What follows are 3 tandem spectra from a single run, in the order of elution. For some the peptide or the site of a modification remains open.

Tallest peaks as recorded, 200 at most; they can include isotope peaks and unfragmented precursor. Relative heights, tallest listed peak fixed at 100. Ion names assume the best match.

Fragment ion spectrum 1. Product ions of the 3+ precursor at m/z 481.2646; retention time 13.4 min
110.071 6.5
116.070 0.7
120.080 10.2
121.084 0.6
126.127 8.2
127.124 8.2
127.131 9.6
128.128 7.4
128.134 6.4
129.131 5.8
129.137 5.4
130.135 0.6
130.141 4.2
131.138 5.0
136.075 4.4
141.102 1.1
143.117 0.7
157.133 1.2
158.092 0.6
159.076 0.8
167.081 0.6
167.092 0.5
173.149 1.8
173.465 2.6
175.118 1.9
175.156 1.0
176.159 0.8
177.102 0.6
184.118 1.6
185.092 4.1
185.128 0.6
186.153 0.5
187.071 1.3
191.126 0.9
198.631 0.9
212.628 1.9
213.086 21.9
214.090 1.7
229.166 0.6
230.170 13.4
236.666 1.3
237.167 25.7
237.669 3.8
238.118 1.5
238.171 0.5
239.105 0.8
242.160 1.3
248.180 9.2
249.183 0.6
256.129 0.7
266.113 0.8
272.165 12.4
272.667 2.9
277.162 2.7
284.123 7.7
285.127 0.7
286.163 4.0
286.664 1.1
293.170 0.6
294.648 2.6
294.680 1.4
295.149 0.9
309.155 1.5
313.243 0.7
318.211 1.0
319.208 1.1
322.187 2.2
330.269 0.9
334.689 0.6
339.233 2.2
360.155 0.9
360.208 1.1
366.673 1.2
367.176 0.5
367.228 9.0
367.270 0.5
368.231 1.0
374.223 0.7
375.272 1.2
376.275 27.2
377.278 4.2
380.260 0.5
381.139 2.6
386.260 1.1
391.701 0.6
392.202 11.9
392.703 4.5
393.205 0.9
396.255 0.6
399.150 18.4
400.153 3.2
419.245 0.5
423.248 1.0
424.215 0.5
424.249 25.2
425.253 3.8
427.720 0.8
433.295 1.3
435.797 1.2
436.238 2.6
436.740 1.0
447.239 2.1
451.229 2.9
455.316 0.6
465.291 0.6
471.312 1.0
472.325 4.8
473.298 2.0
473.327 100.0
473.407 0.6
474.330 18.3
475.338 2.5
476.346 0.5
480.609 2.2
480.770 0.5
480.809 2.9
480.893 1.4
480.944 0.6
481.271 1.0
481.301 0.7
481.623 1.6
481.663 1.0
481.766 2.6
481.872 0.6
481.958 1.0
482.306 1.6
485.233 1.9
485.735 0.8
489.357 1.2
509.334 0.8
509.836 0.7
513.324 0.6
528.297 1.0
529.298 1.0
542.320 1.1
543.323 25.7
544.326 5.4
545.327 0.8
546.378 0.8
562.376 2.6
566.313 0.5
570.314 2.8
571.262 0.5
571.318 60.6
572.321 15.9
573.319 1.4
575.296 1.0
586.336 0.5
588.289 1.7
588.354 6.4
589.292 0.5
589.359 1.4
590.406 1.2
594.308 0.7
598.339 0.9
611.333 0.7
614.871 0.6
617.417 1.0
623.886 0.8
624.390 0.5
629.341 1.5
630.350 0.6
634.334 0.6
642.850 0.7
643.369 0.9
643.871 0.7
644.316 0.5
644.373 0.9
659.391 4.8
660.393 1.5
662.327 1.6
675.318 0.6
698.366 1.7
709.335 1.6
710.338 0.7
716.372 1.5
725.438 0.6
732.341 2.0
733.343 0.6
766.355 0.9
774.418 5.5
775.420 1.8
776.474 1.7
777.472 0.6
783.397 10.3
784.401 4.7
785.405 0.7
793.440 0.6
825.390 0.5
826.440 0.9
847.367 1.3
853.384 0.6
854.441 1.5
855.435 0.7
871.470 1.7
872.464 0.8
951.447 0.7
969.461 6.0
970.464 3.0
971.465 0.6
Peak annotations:
- y(1)+ +K[+229.1629], 376.28
- y(2)+ +P, 473.33
- y(2)++, 237.17
- y(3)+ +D, 588.35
- y(3)++, 294.68
- y(4)+ +A, 659.39
- y(5)+ +D, 774.42
- y(6)+ +P, 871.47
- y(6)++, 436.24
- b(1)+ +[+229.1629]-H, 367.23
- b(1)++, 184.12
- b(2)+ +G, 424.25
- b(2)++, 212.63
- b(3)+ +F, 571.32
- b(3)++, 286.16
- b(4)++ +P, 334.69
- b(5)+ +D, 783.40
- b(5)++, 392.20
- b(6)+ +A, 854.44
- b(6)++, 427.72
- b(7)+ +D, 969.46
- b(7)++, 485.23
- y(2)-H2O+, 455.32
- b(7)-H2O+, 951.45
- a(1)+, 339.23
- a(2)+, 396.26
- a(3)+, 543.32
- a(6)+, 826.44
- internal DA-CO, 159.08
- internal PD-CO, 185.09
- internal DA, 187.07
- internal PD, 213.09
- internal PDA, 284.12
- internal FPD, 360.16
- internal PDAD, 399.15
- imm(H), 110.07
- imm(F), 120.08
- whole tag, 230.17
- tag reporter, 126.13
- tag reporter, 127.12
- tag reporter, 127.13
- tag reporter, 128.13
- tag reporter, 128.13
- tag reporter, 129.13
- tag reporter, 129.14
- tag reporter, 130.14
- tag reporter, 130.14
- tag reporter, 131.14
- imm(F) isotope, 121.08
- internal PD isotope, 214.09
- y(2)++ isotope, 237.67
- y(2)++ 2nd isotope, 238.17
- internal PDA isotope, 285.13
- b(3)++ isotope, 286.66
- b(1)+ isotope, 368.23
- y(1)+ isotope, 377.28
- b(5)++ isotope, 392.70
- b(5)++ 2nd isotope, 393.21
- internal PDAD isotope, 400.15
- b(2)+ isotope, 425.25
- y(6)++ isotope, 436.74
- y(2)+ isotope, 474.33
- y(2)+ 2nd isotope, 475.34
- y(2)+ 3rd isotope, 476.35
- b(7)++ isotope, 485.74
- a(3)+ isotope, 544.33
- a(3)+ 2nd isotope, 545.33
- b(3)+ isotope, 572.32
- b(3)+ 2nd isotope, 573.32
- y(3)+ isotope, 589.36
- y(4)+ isotope, 660.39
- y(5)+ isotope, 775.42
- b(5)+ isotope, 784.40
- b(5)+ 2nd isotope, 785.41
- b(7)+ isotope, 970.46
- b(7)+ 2nd isotope, 971.47
Likeliest peptide: [+229.1629]-HGFPDADPK[+229.1629]
Certainty: 0.99
Mods: a TMT 6/10/11-plex tag on the N-terminus and a TMT 6/10/11-plex tag on K9
Molecular formula: C60[13C]8H102N14[15N]2O18
Protein: Hyaluronan/mRNA-binding protein domain-containing protein (CTHT_0063180, G0SEB7)
Species: Chaetomium thermophilum
Residues the ladder does not order: none

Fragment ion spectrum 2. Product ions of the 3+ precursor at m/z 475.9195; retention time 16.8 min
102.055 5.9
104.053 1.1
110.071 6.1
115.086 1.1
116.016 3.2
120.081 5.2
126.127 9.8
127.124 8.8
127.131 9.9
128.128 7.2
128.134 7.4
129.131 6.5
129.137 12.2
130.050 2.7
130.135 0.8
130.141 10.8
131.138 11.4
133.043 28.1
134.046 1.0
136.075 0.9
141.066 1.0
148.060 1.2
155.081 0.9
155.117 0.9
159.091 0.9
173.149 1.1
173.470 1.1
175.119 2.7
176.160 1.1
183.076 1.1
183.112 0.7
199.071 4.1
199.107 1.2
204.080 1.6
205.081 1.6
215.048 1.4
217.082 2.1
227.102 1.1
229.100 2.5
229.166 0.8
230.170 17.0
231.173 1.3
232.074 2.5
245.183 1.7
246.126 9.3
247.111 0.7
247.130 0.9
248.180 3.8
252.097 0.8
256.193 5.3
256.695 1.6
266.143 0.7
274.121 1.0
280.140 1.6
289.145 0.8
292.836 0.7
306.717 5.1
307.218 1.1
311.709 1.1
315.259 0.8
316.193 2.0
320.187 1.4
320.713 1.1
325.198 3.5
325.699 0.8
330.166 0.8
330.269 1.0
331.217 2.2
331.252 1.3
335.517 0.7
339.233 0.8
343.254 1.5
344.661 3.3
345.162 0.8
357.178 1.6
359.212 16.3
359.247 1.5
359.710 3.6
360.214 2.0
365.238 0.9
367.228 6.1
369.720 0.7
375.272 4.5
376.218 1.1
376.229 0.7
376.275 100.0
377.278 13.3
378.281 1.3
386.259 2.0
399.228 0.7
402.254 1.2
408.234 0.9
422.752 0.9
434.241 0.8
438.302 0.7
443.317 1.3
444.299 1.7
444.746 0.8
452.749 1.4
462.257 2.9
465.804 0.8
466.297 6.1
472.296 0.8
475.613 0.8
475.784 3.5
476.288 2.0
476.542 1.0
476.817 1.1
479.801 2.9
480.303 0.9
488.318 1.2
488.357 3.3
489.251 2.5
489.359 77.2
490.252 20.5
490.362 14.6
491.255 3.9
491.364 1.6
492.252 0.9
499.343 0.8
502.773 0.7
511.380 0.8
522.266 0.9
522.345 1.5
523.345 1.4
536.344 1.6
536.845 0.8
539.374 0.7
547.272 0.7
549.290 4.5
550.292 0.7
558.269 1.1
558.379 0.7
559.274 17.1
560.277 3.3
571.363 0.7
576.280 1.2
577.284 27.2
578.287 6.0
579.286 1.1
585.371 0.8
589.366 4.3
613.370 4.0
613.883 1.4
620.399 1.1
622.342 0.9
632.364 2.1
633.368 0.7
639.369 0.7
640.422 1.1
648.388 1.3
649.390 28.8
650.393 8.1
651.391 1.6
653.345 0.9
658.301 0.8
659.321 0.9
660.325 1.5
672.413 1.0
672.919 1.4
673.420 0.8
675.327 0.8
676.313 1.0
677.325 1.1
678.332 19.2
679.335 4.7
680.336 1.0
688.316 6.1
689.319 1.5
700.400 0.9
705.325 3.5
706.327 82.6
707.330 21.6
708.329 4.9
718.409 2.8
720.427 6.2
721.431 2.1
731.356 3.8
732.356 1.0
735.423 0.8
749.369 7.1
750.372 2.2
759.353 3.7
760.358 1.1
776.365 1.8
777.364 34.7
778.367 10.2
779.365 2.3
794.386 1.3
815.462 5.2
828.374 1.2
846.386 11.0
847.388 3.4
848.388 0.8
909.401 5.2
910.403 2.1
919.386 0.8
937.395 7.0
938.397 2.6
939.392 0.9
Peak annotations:
- y(1)+ +K[+229.1629], 376.28
- y(2)+ +L, 489.36
- y(2)++, 245.18
- y(3)+ +C[+57.0215], 649.39
- y(3)++, 325.20
- y(4)+ +A, 720.43
- b(1)+ +[+229.1629]-E, 359.21
- b(2)+ +M, 490.25
- b(3)+ +S, 577.28
- b(4)+ +E, 706.33
- b(5)+ +A, 777.36
- b(6)+ +C[+57.0215], 937.40
- y(1)-NH3+, 359.25
- y(3)-NH3+, 632.36
- b(3)-H2O+, 559.27
- b(4)-H2O+, 688.32
- b(5)-H2O+, 759.35
- b(6)-H2O+, 919.39
- a(1)+, 331.22
- a(2)+, 462.26
- a(3)+, 549.29
- a(4)+, 678.33
- a(5)+, 749.37
- a(6)+, 909.40
- internal SE-H2O, 199.07
- internal AC[+57.0215]-CO, 204.08
- internal SE, 217.08
- internal AC[+57.0215], 232.07
- internal C[+57.0215]L-CO, 246.13
- internal C[+57.0215]L, 274.12
- imm(E), 102.06
- imm(M), 104.05
- imm(C(cam)), 133.04
- whole tag, 230.17
- tag reporter, 126.13
- tag reporter, 127.12
- tag reporter, 127.13
- tag reporter, 128.13
- tag reporter, 128.13
- tag reporter, 129.13
- tag reporter, 129.14
- tag reporter, 130.14
- tag reporter, 130.14
- tag reporter, 131.14
- imm(C(cam)) isotope, 134.05
- whole tag isotope, 231.17
- internal C[+57.0215]L-CO isotope, 247.13
- y(3)++ isotope, 325.70
- b(1)+ isotope, 360.21
- y(1)+ isotope, 377.28
- y(1)+ 2nd isotope, 378.28
- y(2)+ isotope, 490.36
- b(2)+ isotope, 491.26
- y(2)+ 2nd isotope, 491.36
- a(3)+ isotope, 550.29
- b(3)-H2O+ isotope, 560.28
- b(3)+ isotope, 578.29
- b(3)+ 2nd isotope, 579.29
- y(3)-NH3+ isotope, 633.37
- y(3)+ isotope, 650.39
- y(3)+ 2nd isotope, 651.39
- a(4)+ isotope, 679.34
- a(4)+ 2nd isotope, 680.34
- b(4)-H2O+ isotope, 689.32
- b(4)+ isotope, 707.33
- b(4)+ 2nd isotope, 708.33
- y(4)+ isotope, 721.43
- a(5)+ isotope, 750.37
- b(5)-H2O+ isotope, 760.36
- b(5)+ isotope, 778.37
- b(5)+ 2nd isotope, 779.37
- a(6)+ isotope, 910.40
- b(6)+ isotope, 938.40
- b(6)+ 2nd isotope, 939.39
Likeliest peptide: [+229.1629]-EMSEAC[+57.0215]LK[+229.1629]
Certainty: 0.99
Mods: a TMT 6/10/11-plex tag on the N-terminus, carbamidomethylation on C6 and a TMT 6/10/11-plex tag on K8
Molecular formula: C54[13C]8H106N12[15N]2O19S2
Protein: Pyruvate kinase (CTHT_0017880, G0S2N6)
Species: Chaetomium thermophilum
Residues the ladder does not order: none

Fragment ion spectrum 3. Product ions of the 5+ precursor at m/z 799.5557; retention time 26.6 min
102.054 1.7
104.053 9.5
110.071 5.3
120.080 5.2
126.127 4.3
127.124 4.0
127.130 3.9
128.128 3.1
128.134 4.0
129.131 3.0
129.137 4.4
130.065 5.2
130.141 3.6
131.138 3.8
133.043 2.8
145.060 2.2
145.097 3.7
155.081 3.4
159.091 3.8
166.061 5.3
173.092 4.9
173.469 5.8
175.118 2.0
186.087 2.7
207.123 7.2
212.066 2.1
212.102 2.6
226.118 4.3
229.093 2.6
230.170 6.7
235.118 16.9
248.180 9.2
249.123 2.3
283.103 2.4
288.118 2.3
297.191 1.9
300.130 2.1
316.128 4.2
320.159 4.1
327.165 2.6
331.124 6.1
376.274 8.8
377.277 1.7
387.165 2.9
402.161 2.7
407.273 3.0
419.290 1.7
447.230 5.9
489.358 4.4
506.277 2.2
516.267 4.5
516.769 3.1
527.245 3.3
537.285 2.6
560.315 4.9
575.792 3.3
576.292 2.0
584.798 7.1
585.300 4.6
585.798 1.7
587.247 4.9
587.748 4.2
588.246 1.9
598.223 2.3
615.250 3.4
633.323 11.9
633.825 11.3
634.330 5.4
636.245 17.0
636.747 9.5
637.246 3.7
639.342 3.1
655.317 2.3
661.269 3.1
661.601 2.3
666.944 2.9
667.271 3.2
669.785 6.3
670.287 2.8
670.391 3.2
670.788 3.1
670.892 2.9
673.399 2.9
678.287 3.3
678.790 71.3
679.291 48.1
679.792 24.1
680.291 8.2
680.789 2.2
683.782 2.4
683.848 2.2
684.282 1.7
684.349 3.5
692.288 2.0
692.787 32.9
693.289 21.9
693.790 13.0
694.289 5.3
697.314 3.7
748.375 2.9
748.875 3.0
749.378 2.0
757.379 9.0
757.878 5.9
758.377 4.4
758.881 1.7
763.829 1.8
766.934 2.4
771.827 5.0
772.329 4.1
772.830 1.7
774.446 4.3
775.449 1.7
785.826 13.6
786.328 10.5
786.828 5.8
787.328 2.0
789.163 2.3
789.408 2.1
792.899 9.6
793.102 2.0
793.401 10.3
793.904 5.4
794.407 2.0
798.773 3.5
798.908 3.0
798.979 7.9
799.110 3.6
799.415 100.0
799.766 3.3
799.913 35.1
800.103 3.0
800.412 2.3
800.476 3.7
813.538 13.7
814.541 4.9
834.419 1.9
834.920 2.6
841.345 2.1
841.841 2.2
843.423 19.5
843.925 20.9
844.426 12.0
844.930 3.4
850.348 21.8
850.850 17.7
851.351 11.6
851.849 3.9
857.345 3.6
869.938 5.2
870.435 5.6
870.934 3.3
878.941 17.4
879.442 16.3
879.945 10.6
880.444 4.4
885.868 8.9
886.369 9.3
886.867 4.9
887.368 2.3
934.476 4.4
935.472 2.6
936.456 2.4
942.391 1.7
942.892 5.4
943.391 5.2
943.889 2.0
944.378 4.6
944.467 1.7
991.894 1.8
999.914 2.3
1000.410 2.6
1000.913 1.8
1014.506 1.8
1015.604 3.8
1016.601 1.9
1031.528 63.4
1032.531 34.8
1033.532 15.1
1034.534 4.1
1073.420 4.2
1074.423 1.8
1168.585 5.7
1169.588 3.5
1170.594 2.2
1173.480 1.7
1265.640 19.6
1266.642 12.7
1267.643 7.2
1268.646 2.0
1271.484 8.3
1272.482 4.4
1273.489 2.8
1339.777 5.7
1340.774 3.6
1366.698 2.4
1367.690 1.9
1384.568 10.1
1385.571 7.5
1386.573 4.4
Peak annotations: nothing assigned
Likeliest peptide: unidentified

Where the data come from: The sample was taken from Thermochaetoides thermophila. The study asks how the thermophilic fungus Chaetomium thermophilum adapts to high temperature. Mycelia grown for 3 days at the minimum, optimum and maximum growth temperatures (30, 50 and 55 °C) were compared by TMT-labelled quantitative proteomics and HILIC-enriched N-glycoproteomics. Conditions of this sample: strain: CGMCC 3.17990; material: mycelium; medium: CCM medium; time: 3 days growth; temperature: 30, 50 and 55 °C mixed in one TMT set; fraction: 11. Digestion protease: trypsin. Spectra from Q Exactive Plus, fragmentation method HCD.